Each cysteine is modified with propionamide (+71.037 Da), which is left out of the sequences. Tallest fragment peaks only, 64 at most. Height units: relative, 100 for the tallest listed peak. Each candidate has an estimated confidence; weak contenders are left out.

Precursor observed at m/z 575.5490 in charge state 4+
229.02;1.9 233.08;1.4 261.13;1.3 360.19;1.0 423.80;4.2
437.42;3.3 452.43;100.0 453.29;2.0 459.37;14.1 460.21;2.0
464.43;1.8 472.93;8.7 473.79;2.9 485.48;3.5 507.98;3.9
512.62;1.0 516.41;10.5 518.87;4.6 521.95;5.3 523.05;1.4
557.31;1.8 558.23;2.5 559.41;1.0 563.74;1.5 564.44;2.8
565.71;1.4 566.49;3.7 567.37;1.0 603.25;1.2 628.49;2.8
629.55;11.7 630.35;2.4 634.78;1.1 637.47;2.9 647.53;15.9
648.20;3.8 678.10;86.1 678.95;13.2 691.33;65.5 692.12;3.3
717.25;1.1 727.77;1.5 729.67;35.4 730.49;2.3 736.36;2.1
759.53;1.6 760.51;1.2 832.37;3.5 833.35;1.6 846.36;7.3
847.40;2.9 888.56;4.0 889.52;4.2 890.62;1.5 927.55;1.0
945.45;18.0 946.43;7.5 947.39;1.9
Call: IDMGGEKDVPLISAHVESVFR
Confidence in the match: 99%
Mods: none
Molecular formula: C101H163N27O32S
Theoretical neutral mass: 2298.1678 Da
Precursor mass error: -0.4 ppm
Explained intensity: 76%
Bonds covered: 11 of 20
Order not fixed by the main ion series: G4-D8, E17-R21
Peak identities:
- 423.80: b8++
- 437.42: y7++
- 452.43: y12+++
- 472.93: y8++
- 516.41: y9++
- 629.55: y11++
- 637.47: y5
- 647.53: y18+++
- 678.10: y12++
- 691.33: y19+++
- 729.67: y20+++
- 736.36: y6
- 846.36: b8
- 847.40: b8 isotope
- 945.45: b9
- 946.43: b9 isotope

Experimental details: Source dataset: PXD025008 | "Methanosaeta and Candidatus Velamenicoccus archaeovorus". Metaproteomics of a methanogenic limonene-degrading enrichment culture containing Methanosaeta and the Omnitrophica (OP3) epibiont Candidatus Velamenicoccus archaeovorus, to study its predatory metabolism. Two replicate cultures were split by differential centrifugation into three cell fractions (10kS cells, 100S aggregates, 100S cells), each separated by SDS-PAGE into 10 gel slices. Recorded for this sample: run type: fraction series; organism: Methanosaeta and Candidatus Velamenicoccus archaeovorus (enrichment culture); material: cells; medium: methanogenic medium with limonene as carbon source; fraction: gel slice 02. Digest: trypsin. The instrument was LTQ Orbitrap Velos, and the fragmentation method was CID. Fragments were measured at unit resolution, so match them within 0.5 m/z.